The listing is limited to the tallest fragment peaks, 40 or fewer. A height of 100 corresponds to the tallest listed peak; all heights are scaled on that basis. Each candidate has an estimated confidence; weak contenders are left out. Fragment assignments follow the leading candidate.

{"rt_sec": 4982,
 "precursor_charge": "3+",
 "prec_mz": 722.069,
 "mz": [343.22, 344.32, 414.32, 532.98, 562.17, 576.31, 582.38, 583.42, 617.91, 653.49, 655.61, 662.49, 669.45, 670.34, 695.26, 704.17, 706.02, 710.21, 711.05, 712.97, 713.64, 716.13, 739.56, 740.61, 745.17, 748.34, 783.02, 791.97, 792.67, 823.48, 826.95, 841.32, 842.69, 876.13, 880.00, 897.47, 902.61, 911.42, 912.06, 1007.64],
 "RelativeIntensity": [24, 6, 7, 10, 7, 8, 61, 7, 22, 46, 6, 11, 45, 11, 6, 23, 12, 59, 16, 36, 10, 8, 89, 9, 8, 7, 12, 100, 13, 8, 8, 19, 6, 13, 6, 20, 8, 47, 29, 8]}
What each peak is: y3 at 343.22; y4 at 414.32; b10 2+ at 532.98; b11 2+ at 576.31; y6 at 582.38; y6 iso1 at 583.42; b12-H2O 2+ at 617.91; b13-H2O 2+ at 653.49; b5 at 655.61; b13 2+ or y15-H2O 2+ at 662.49; y7 at 669.45; y7 iso1 at 670.34; b14-H2O 2+ at 704.17; b14 2+ at 712.97; precursor-H2O 3+ at 716.13; b15-H2O 2+ at 739.56; b15 2+ at 748.34; b16-H2O 2+ at 783.02; b16 2+ at 791.97; b7 at 823.48; y9 at 841.32; b18 2+ at 876.13; b19-H2O 2+ at 902.61; b19 2+ at 911.42; b9 at 1007.64
Possible sequences:
1) [+229.1629]-APVASPAALGSTATASPAAPAR - 0.90
Modifications: a TMT 6/10/11-plex tag on the N-terminus; Formula: C91[13C]4H159N26[15N]O30; Intensity explained: 75%; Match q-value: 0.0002; Species: Homo sapiens

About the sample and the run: The sample originates from Homo sapiens. Digestion was done with trypsin. The measurements used Orbitrap Fusion Lumos as the mass spectrometer and CID for fragmentation. Expect fragment mass errors of up to 0.5 m/z.